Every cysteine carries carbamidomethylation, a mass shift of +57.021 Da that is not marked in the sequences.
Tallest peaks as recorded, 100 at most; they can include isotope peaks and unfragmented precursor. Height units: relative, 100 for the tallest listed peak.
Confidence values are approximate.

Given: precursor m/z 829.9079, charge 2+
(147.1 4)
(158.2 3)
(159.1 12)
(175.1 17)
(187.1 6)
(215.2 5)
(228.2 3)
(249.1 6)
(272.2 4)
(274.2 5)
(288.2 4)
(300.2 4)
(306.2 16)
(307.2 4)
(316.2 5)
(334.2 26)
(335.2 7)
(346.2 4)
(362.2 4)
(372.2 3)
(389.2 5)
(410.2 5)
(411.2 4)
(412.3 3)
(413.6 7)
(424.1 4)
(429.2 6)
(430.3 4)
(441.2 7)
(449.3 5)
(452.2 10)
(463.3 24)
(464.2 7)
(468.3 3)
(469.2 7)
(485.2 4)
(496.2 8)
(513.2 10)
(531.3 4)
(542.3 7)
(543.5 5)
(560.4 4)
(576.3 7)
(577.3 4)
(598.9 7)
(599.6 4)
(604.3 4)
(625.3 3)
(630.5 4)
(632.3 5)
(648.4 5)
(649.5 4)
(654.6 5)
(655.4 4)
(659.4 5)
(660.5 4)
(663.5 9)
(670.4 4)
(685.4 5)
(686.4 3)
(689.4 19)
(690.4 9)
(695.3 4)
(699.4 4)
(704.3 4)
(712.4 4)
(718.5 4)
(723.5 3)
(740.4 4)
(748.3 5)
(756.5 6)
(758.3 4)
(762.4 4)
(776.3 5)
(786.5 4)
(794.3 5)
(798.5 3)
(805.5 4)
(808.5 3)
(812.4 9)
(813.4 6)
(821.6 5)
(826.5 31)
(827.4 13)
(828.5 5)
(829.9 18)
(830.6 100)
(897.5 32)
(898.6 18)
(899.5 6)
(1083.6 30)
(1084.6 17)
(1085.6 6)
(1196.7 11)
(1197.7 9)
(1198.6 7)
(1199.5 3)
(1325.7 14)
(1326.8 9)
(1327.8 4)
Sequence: FWELWAHGNELTR [very strong, 99%]
Theoretical neutral mass: 1657.8001 Da | Mass error: +0.7 ppm | Intensity explained: 46% | Bond coverage: 10 of 12 | Order not fixed by the main ion series: N9-E10, L11-T12
Peak identities: 897.5 y(8) | 826.5 y(7) | 1083.6 y(9) | 334.2 b(2) | 463.3 b(3) | 689.4 y(6) | 898.6 y(8) isotope | 175.1 y(1) | 1084.6 y(9) isotope | 306.2 a(2) | 1325.7 y(11) | 827.4 y(7) isotope | 159.1 immonium W | 1196.7 y(10) | 1326.8 y(11) isotope | 1197.7 y(10) isotope | 663.5 y(11) 2+ | 690.4 y(6) isotope | 598.9 y(10) 2+ | 576.3 b(4) | 464.2 b(3) isotope | 542.3 y(9) 2+ | 756.5 y(12) 2+ | 316.2 b(2)-H2O | 389.2 y(3) | 449.3 y(8) 2+ | 632.3 y(5) | 762.4 b(5) | 158.2 y(1)-NH3

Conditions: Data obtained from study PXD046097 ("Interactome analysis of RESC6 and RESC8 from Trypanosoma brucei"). The sample was obtained from Trypanosoma brucei. The sample: strain: procyclic form 29-13; material: mitochondrial extract; extract: streptavidin pulldown of biotinylated proteins; genotype: RESC6-TurboID, RESC14 RNAi. Cleaved with trypsin. Fragment spectra were generated by HCD and measured on Orbitrap Fusion Lumos. Low-resolution MS/MS; allow 0.5 m/z on fragment masses.